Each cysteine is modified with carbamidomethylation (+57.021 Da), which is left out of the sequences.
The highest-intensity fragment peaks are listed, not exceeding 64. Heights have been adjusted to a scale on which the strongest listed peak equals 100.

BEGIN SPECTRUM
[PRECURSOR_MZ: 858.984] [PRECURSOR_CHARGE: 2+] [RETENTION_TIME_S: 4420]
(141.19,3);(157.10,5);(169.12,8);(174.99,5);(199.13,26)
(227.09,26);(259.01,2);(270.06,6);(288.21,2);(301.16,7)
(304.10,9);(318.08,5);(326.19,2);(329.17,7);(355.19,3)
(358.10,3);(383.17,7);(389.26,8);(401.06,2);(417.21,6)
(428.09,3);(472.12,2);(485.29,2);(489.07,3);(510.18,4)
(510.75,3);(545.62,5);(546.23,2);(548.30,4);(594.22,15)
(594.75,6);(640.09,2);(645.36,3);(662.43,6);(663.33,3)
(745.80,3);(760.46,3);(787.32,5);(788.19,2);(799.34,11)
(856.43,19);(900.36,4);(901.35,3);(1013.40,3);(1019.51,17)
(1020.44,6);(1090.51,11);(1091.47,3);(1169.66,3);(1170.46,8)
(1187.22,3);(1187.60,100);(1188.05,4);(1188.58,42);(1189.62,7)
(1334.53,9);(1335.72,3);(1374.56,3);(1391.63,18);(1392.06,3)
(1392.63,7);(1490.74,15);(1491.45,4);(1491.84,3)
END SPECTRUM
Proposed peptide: LIVGFPAYGHNFILR, 99%
Calculated mass: 1715.9511 Da; Explained intensity: 65%; Observed mass: 1715.953 Da
Peak identities: 157.10 y1-H2O, 174.99 y1, 199.13 a2, 227.09 b2, 270.06 y2-H2O, 288.21 y2, 326.19 b3, 355.19 a4, 510.18 y8++, 548.30 y4, 594.22 y10++, 645.36 y5-NH3, 662.43 y5, 745.80 y13++, 799.34 y6, 856.43 y7, 900.36 b9-H2O, 901.35 b9-H2O isotope, 1019.51 y8, 1020.44 y8 isotope, 1090.51 y9, 1091.47 y9 isotope, 1170.46 y10-NH3, 1187.60 y10, 1334.53 y11, 1335.72 y11 isotope, 1374.56 y12-NH3, 1391.63 y12, 1490.74 y13

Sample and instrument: The protease used was trypsin. Frag. method: HCD. Fragments were measured at unit resolution, so match them within 0.5 m/z.